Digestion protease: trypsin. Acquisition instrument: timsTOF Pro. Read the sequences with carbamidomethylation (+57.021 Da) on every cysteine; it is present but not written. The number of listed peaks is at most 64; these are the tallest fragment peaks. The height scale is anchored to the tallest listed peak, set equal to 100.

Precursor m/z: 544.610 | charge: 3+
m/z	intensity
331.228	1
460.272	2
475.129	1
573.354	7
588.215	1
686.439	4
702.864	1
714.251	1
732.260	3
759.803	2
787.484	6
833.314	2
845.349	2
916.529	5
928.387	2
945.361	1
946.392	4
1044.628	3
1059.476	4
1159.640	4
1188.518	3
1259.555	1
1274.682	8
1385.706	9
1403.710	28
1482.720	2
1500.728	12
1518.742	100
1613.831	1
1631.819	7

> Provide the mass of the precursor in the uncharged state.
1630.808 Da, obtained as 3 × (m/z − 1.00728).

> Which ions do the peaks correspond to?
1518.742 [y13], 1403.710 [y12], 1500.728 [y13-H2O], 1385.706 [y12-H2O], 1274.682 [y11], 573.354 [y5], 1631.819 [parent], 787.484 [y7], 916.529 [y8], 1159.640 [y10], 946.392 [b8], 686.439 [y6], 1059.476 [b9], 1044.628 [y9], 928.387 [b8-H2O], 460.272 [y4], 845.349 [b7], 475.129 [int(DEDD)], 331.228 [y3], 588.215 [b5]

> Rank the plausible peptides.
{"IDEDDKETLLEAIK": "99%"}

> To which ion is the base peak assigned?
m/z 1518.742: y13, the last 13 residues (DEDDKETLLEAIK), charge 1+.